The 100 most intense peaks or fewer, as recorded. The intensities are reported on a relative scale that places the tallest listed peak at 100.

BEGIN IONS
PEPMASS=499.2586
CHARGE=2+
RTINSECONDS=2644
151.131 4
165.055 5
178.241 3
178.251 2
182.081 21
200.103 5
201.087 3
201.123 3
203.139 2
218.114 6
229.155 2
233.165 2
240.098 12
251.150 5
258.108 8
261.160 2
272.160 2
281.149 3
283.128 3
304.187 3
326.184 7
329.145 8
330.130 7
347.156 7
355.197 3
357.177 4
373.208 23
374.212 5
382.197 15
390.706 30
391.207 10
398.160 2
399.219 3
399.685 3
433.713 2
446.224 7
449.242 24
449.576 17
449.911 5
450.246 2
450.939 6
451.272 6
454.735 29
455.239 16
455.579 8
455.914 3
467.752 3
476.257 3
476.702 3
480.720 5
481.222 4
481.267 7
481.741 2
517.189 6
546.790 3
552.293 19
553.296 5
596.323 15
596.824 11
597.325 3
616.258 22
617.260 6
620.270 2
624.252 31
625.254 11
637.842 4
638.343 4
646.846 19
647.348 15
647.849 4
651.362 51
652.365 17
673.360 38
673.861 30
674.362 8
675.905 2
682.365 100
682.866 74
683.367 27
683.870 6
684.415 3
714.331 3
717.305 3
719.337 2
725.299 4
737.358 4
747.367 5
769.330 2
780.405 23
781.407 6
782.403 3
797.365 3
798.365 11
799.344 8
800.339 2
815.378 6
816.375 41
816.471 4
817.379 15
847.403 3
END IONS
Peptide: HLPGFVEQA (0.99)
Molecular formula: C46H68N12O13
Monoisotopic mass: 996.5029 Da
Matched intensity: 25%
Bond coverage: 5 of 8
Species: Homo sapiens
Identified fragments: {"200.103": "y2-H2O", "201.087": "y2-NH3", "218.114": "y2", "251.150": "b2", "326.184": "b6(2+)", "329.145": "y3-H2O", "330.130": "y3-NH3", "347.156": "y3", "357.177": "int(VEQ)", "390.706": "b7(2+)", "391.207": "b7(2+) isotope", "446.224": "y4", "454.735": "b8(2+)", "455.239": "b8(2+) isotope", "552.293": "b5", "553.296": "b5 isotope", "651.362": "b6", "652.365": "b6 isotope", "747.367": "y7", "780.405": "b7", "781.407": "b7 isotope"}
Probably mixed in: SALTPDETY (2+), giving y1 182.081, b3 272.160, y2 283.128, b4 373.208, y5 624.252, b7 714.331, y6 725.299, b8 815.378

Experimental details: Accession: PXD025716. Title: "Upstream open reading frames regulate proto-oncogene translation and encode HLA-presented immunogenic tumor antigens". Sample species: Homo sapiens. Recorded for this sample: material: CD34-enriched hematopoietic progenitor cells from mobilized blood; clinical group: benign (no hematological malignancy); extract: HLA class I peptides (W6/32 immunoaffinity); method: nano-LC-MS/MS, Orbitrap Fusion Lumos, CID, positive. Enzyme field: none; sample not digested. Fragmented using CID.